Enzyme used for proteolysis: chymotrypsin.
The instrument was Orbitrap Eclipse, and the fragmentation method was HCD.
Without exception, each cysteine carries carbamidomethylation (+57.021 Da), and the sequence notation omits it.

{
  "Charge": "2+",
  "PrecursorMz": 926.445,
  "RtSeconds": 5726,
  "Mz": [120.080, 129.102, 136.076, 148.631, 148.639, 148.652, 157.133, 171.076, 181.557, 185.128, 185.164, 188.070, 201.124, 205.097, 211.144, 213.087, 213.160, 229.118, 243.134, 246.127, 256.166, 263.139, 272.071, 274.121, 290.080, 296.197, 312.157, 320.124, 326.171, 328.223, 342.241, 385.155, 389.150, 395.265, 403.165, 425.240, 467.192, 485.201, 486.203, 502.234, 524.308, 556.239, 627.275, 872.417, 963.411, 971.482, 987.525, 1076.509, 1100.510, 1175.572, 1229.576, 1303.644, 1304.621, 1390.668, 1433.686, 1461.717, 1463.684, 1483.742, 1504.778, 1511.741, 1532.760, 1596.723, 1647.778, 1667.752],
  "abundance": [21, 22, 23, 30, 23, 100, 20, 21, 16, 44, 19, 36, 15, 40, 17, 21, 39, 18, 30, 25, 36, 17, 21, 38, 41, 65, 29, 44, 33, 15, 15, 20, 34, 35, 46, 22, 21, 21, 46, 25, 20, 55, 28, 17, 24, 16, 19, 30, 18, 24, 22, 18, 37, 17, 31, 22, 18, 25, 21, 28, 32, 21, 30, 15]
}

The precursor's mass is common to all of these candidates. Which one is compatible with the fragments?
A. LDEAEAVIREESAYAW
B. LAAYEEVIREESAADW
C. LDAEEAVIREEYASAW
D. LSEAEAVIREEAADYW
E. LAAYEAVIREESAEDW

Choose B, LAAYEEVIREESAADW.

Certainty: 99%
Fragment ions:
136.076	Imm-Y
157.133	a2
185.128	b2
205.097	y1
256.166	b3
320.124	y2
963.411	y8
1076.509	y9
1175.572	y10
1303.644	b11
1304.621	y11
1390.668	b12
1461.717	b13
1532.760	b14
1596.723	y13
1647.778	b15
1667.752	y14